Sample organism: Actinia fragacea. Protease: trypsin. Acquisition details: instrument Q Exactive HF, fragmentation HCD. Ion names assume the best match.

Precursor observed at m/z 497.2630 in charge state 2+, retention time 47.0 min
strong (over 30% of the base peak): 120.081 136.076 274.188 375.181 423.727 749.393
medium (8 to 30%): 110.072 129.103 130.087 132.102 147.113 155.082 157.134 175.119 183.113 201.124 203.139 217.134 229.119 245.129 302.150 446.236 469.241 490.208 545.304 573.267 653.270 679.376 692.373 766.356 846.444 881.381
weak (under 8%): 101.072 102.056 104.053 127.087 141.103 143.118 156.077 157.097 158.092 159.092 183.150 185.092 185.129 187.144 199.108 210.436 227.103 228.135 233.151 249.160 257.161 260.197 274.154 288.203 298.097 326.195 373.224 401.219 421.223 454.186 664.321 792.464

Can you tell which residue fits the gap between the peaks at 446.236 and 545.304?
Peak-to-peak difference 99.068; matches valine (V), residue mass 99.068.

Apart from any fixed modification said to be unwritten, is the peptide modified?
Negative.

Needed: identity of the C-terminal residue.
Residue: arginine (R).

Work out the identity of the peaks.
175.119 is y1 +R, 274.188 is y2 +V, 446.236 is y4 +GD, 545.304 is y5 +V, 692.373 is y6 +F, 749.393 is y7 +G, 846.444 is y8 +P, 423.727 is y8++, 245.129 is b2 +FP, 302.150 is b3 +G, 158.092 is y1-NH3, 257.161 is y2-NH3, 217.134 is a2, 274.154 is a3, 127.087 is int. PG-CO, 129.103 is int. VG-CO, 155.082 is int. PG, 157.097 is int. VG, 401.219 is int. PGFV, 573.267 is int. PGFVGD, 120.081 is imm(F)

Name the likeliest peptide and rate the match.
FPGFVGDVR
Reliability: 99%
Not ruled out: -

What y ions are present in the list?
y1, y2, y4, y5, y6, y7 and y8.